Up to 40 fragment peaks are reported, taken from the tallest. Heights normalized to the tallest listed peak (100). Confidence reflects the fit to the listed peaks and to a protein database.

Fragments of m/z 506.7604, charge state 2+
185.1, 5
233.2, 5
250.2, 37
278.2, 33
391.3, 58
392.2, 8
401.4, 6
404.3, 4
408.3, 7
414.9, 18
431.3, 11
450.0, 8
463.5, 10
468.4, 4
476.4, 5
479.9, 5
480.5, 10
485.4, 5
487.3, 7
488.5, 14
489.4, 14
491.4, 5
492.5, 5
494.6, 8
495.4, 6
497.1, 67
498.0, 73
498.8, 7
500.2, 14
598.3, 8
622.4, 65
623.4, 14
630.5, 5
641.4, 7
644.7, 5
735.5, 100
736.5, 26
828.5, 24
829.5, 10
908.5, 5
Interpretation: NYLLTC(+57.02)TK
How sure: fairly confident
PTMs: carbamidomethylation on C6
Formula: C44H73N11O14S
Theoretical neutral mass: 1011.5059 Da
Precursor mass error: +0.3 ppm
Bond coverage: 4 of 7
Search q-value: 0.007
Measured neutral mass: 1011.506 Da
Order not shown by the fragments: L4-T5, C6-K8
Peak labels:
408.3	y3 +C(+57.02)TK
622.4	y5 +LT
735.5	y6 +L
450.0	y7^2 +Y
278.2	b2 +NY
391.3	b3 +L
491.4	y4-H2O
487.3	b4-NH3
250.2	a2
476.4	a4
498.0	p-H2O^2
392.2	b3 M+1
623.4	y5 M+1
736.5	y6 M+1

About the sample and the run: The biological source of the sample is Magallana gigas. Sample details: material: gill mitochondria; extract: phosphoprotein-enriched mitochondrial proteins. The sample was digested using trypsin. Fragments were measured at unit resolution, so match them within 0.5 m/z.